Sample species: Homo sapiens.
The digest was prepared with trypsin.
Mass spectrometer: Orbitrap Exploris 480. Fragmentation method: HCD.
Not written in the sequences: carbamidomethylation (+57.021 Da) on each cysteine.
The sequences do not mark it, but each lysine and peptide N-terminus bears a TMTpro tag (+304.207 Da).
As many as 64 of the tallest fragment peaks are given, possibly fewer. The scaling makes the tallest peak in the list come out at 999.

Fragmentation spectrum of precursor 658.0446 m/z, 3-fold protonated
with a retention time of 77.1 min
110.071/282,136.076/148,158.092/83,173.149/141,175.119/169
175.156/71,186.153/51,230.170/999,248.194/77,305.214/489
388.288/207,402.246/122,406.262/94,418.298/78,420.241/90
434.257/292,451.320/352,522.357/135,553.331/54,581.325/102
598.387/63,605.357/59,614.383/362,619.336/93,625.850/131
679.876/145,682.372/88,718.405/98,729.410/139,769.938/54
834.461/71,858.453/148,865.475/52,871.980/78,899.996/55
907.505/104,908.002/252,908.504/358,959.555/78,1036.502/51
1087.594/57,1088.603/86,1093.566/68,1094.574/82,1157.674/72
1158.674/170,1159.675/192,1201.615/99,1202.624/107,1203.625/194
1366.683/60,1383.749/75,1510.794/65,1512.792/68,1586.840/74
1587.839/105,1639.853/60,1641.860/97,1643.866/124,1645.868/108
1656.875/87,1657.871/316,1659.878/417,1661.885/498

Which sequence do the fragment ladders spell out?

Precursor m/z 658.0446 at 3+ works out to 1971.112 Da neutral mass.

y ladder as read from the C-terminus, with water plus a proton (19.018) as the base:
y1 451.320: +432.302 = K(+304.21)
y2 614.383: +163.063 = Y
y3 729.410: +115.027 = D
y4 858.453: +129.043 = E
From the last y ion up to MH+: 1113.67 = residues left unassigned

Beginning at a proton (1.007), read the b ions from the N-terminus:
b1 434.257: +433.250 = E with the terminal +304.21
b2 581.325: +147.068 = F
b3 682.372: +101.047 = T

Joining the ladders at b 682.372 and y 858.453: 432.30 = K(+304.21)

The match is EFTKEDYK (calculated mass 1971.113 Da).

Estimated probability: 99%
Annotation: 305.21 whole tag; 614.38 y2; 451.32 y1; 434.26 b1; 136.08 Y immonium; 858.45 y4; 679.88 b6 2+; 729.41 y3; 581.33 b2; 406.26 a1; 682.37 b3; 769.94 y7 2+; 553.33 a2